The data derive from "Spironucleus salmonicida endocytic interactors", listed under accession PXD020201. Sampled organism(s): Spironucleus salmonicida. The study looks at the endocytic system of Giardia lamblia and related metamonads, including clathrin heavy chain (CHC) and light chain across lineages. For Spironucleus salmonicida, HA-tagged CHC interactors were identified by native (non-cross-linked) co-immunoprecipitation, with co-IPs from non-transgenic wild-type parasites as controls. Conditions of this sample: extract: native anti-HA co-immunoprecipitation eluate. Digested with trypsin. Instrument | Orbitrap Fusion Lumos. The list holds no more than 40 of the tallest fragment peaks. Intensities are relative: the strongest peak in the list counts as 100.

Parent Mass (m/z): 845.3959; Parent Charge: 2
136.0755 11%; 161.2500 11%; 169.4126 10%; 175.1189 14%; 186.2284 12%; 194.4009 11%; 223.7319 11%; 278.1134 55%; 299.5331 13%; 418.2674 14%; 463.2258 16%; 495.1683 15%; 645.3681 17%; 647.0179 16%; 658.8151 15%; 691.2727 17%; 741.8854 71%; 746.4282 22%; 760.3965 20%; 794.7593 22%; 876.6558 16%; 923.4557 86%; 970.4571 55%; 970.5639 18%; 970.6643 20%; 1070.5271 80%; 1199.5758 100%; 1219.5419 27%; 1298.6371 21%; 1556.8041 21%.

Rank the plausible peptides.
YNNVEFYDNDLKR
Confidence: 0.99

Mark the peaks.
136.08 [imm(Y)], 175.12 [y1], 278.11 [b2], 645.37 [y5], 760.40 [y6], 923.46 [y7], 1070.53 [y8], 1199.58 [y9], 1298.64 [y10]

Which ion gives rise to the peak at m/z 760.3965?
m/z 760.3965 corresponds to y6, i.e. the last 6 residues (DNDLKR), charge 1+.

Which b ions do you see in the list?
b2.

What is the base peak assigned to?
The peak at m/z 1199.5758 is the ion y9, which here means the last 9 residues (EFYDNDLKR), charge 1+.